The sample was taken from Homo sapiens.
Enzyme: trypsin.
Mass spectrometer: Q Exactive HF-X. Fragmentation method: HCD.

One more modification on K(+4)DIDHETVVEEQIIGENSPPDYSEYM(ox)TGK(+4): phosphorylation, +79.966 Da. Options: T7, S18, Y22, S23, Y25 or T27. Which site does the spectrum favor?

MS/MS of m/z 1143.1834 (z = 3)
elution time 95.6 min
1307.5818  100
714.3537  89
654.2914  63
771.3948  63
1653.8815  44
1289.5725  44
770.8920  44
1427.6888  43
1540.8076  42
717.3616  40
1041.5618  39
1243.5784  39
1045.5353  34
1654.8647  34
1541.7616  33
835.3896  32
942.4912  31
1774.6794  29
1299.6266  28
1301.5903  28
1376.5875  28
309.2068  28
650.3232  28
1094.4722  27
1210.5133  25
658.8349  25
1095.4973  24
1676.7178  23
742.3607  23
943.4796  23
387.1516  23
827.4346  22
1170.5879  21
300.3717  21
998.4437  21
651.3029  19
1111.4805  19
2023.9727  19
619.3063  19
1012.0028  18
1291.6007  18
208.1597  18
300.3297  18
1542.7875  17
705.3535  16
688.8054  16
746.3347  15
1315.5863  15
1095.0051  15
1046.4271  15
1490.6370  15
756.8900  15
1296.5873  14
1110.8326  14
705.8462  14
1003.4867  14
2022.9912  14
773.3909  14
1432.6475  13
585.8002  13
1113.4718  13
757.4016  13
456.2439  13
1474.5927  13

Compatible with y11(2+) at 654.2914, y10 at 1210.5133 and y11 at 1307.5818: S18. Not compatible: Y22. With the modification on S18 there is a fit to y11(2+) at 654.2914, y7 at 835.3896 and y11 at 1307.5818; with it on S23 there is not. S18, not Y25, is consistent with y11(2+) at 654.2914, y7 at 835.3896 and y11 at 1307.5818. The modification sits at S18, so the peptide is K(+4)DIDHETVVEEQIIGENS(ph)PPDYSEYM(ox)TGK(+4).

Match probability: 0.99
Peak labels:
208.16	y2
309.21	y3
387.15	int(EEQ)
456.24	y4
585.80	b10(2+)
619.31	y5
650.32	b11(2+)
654.29	y11(2+)
688.81	y12-H3PO4(2+)
705.35	b12-H2O(2+)
705.85	b12-NH3(2+)
714.35	b12(2+)
742.36	b6
770.89	b13(2+)
771.39	b13(2+) isotope
827.43	b14(2+)
835.39	y7
942.49	b8
998.44	y8
1012.00	b18-H3PO4(2+)
1041.56	b9
1113.47	y9
1170.59	b10
1210.51	y10
1243.58	y11-CH4SO
1289.57	y11-H2O
1291.60	b23-H3PO4(2+)
1299.63	b11
1307.58	y11
1376.59	y12-H3PO4
1427.69	b12
1474.59	y12
1490.64	y13-H3PO4
1653.88	b14
1676.72	y15-H3PO4
1774.68	y15
2022.99	b18-H3PO4